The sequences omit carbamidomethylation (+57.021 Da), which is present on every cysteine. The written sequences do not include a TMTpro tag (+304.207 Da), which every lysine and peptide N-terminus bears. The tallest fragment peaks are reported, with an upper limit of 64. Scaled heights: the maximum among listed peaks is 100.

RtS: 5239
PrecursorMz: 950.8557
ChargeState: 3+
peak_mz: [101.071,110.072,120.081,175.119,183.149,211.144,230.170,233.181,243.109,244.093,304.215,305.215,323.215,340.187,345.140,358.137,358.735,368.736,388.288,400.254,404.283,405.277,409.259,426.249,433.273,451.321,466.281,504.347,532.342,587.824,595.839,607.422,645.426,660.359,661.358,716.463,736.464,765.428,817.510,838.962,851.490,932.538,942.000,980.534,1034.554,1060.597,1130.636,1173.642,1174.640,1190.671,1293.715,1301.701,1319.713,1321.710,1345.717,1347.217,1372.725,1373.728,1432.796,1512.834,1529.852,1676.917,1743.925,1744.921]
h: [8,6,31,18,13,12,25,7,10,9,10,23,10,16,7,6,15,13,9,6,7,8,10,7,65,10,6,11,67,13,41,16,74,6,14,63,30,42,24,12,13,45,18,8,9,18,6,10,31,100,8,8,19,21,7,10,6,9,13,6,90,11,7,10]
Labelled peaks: 175.119 y1 +R, 607.422 y2 +K, 304.215 y2++, 736.464 y3 +E, 368.736 y3++, 851.490 y4 +D, 426.249 y4++, 980.534 y5 +E, 1190.671 y7 +PI, 595.839 y7++, 1319.713 y8 +E, 660.359 y8++, 1432.796 y9 +L, 1529.852 y10 +P, 765.428 y10++, 1676.917 y11 +F, 838.962 y11++, 433.273 b1 +Q, 532.342 b2 +V, 645.426 b3 +L, 716.463 b4 +A, 817.510 b5 +T, 932.538 b6 +D, 1060.597 b7 +Q, 1174.640 b8 +N, 1321.710 b9 +F, 1173.642 y7-NH3, 1301.701 y8-H2O, 1512.834 y10-NH3, 405.277 a1, 504.347 a2, 1293.715 a9, 183.149 int(PL-CO), 211.144 int(PL), 243.109 int(QN), 244.093 int(DQ), 340.187 int(PLE), 345.140 int(TDQ), 358.137 int(DQN), 101.071 immonium Q, 120.081 immonium F, 305.215 intact tag
Rank 1: QVLATDQNFPLEPIEDEKR 99%
PTMs: only the fixed ones; Theoretical neutral mass: 2849.5420 Da; Precursor error: +1.1 ppm; Protein: Nucleic acid dioxygenase ALKBH1 (ALKBH1, Q13686)

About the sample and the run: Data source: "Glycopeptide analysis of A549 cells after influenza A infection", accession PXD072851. The proteins had been digested by trypsin. Method used for fragmentation: HCD.